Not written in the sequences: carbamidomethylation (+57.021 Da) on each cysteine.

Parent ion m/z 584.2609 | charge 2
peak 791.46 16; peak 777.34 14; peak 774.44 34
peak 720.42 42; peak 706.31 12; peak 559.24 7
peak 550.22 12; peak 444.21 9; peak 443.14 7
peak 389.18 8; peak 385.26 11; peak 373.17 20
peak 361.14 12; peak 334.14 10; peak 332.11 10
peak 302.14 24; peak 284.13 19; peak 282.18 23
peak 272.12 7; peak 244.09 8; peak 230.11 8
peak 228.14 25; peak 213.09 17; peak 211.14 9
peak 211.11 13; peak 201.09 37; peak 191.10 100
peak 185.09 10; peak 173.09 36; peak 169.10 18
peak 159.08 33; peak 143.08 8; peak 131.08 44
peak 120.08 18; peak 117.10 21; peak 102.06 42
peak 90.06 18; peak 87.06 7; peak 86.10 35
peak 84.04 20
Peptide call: VQDTDFAAETA
Probability: 99%
Competing matches: n/a
Formula: C49H74N12O21
Monoisotopic mass: 1166.5091 Da
Precursor error: -1.6 ppm
Share of listed intensity explained: 47%
Cleavage: one end was not made by the enzyme
Stretches of unproven order: V1-Q2, D3-T4, A8-E9
Interpreted peaks: immonium E-H2O = 84.04, y1 = 90.06, immonium E = 102.06, immonium F = 120.08, y2-H2O = 173.09, y2 = 191.10, b2-NH3 = 211.11, b2 = 228.14, int AAE = 272.12, y3-H2O = 302.14, int DTD = 332.11, int DFA = 334.14, y4-H2O = 373.17, b4 = 444.21, b5 = 559.24, b6 = 706.31, b7 = 777.34

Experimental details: Recorded for this sample: organism: Arabidopsis thaliana; strain: Columbia; material: submerged culture medium; genotype: wild type; medium: B5 liquid medium with 1% sucrose; extract: Lys-C/trypsin digest. Protease used: trypsin. The mass spectrometer used was Q Exactive, with HCD as the fragmentation method.